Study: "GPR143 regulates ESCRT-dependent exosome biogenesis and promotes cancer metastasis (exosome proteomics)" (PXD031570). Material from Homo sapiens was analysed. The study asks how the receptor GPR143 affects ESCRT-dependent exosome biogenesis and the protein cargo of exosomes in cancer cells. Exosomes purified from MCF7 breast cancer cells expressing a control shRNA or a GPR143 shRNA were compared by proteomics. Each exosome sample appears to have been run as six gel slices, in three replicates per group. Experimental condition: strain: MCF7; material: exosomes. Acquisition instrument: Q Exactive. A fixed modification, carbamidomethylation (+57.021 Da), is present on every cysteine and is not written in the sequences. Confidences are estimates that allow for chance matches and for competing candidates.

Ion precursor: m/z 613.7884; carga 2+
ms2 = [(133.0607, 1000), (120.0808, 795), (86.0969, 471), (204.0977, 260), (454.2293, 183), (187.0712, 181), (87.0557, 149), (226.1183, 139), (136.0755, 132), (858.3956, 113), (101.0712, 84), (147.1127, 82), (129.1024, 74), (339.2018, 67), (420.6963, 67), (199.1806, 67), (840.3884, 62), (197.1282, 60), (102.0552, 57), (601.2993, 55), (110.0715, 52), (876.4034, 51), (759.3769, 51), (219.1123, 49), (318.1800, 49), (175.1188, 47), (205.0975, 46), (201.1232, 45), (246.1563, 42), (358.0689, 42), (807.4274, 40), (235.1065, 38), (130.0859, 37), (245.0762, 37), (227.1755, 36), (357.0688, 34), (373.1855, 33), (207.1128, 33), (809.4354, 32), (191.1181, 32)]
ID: not identified